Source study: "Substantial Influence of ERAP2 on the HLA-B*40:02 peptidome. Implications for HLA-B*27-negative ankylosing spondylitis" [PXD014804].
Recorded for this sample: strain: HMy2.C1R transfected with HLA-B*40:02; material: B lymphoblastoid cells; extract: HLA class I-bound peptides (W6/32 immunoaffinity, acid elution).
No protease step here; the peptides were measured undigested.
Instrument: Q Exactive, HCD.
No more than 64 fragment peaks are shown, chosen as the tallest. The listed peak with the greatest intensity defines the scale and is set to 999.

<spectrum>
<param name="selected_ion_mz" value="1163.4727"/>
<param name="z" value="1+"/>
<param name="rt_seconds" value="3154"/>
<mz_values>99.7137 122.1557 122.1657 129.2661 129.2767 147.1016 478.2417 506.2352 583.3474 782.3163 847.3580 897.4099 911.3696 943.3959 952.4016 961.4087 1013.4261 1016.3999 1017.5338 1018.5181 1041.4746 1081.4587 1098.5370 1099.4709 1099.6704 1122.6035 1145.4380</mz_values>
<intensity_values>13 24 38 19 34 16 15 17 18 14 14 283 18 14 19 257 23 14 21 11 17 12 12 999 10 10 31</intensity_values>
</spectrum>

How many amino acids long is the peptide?
Its length is 9 residues.

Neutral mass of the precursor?
(m/z − 1.00728) × 1 = 1162.465 Da.

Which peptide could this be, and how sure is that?
- SDFRM(ox)EESF | 98%

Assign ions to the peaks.
478.2417 a4, 506.2352 b4, 782.3163 b6, 847.3580 b7-CH4SO, 897.4099 y7-CH4SO, 911.3696 b7, 943.3959 y7-H2O, 961.4087 y7, 1099.4709 prec-CH4SO, 1145.4380 prec-H2O

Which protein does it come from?
Lamina-associated polypeptide 2, isoforms beta/gamma (TMPO, P42167), residues 378 to 386.